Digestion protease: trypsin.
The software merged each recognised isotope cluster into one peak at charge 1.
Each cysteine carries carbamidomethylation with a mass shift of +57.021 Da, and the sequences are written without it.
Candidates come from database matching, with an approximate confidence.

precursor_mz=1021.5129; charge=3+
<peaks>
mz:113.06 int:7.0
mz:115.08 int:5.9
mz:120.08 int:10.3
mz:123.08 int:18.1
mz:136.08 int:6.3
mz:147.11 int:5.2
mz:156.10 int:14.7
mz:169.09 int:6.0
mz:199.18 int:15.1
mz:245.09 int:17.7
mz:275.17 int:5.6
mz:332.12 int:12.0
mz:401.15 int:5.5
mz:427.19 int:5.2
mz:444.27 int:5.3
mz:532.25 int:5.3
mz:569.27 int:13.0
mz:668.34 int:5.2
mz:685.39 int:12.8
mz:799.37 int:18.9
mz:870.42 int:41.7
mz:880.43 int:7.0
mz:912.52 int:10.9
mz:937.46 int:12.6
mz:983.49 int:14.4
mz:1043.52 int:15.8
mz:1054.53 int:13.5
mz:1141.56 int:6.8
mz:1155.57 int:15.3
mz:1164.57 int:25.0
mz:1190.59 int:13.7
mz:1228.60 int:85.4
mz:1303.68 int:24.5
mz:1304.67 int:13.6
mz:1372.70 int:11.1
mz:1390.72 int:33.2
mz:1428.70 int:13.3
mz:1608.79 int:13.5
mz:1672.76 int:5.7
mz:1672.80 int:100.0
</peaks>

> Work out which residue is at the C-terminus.
Lysine (K).

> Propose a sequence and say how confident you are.
ILGEDSSKNVFLSPM[Oxidation]SISSALAMVFM[Oxidation]GAK
Probability: 99%

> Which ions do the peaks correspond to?
147.11  y1
275.17  y3
569.27  y5
668.34  y6
799.37  y7
870.42  y8
983.49  y9
1054.53  y10
1141.56  y11
1228.60  y12
1428.70  y14
1672.80  y16
880.43  y17 2+
1043.52  b10
1190.59  b11
1303.68  b12
1390.72  b13
427.19  y8-NH3 2+
1608.79  y16-CH4SO
1372.70  b13-H2O
199.18  a2
245.09  int PM[Oxidation]
332.12  int SPM[Oxidation]
120.08  imm F